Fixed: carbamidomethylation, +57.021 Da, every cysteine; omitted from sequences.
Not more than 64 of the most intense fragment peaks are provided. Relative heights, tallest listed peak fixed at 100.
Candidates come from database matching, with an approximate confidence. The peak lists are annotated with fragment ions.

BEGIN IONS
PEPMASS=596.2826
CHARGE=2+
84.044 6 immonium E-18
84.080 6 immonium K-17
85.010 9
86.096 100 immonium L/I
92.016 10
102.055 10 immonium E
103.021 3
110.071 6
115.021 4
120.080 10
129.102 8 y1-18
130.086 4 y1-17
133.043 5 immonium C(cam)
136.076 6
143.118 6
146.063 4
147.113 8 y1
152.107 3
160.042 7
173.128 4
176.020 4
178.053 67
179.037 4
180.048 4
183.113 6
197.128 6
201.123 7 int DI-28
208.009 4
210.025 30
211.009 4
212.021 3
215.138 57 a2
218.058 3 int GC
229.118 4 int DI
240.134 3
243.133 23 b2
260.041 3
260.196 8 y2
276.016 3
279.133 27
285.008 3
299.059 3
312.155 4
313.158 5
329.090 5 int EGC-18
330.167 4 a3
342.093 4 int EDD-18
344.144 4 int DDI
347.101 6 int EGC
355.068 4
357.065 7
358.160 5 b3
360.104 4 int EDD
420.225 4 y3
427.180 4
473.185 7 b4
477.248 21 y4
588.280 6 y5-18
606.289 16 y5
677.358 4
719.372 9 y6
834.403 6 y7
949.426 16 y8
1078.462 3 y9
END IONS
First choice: LEDDIEGCLK, probability 99%
Modifications: only the fixed ones
Elemental formula: C49H82N12O20S
Precursor error: +1.5 ppm
Bond coverage: 9 of 9
Species: Mus musculus
Neutral mass: 1190.551 Da
Residues the ladder does not order: none

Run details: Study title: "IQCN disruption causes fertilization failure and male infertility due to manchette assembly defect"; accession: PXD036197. Organism of origin: Mus musculus. The sample: strain: C57BL/6J; material: testis; time: 8 weeks of age; extract: calmodulin immunoprecipitation eluate. Digestion: trypsin. The mass spectrometer used for acquisition was Q Exactive HF. These are deconvoluted peaks, so an ion of higher charge, the precursor included, can appear at its 1+ m/z.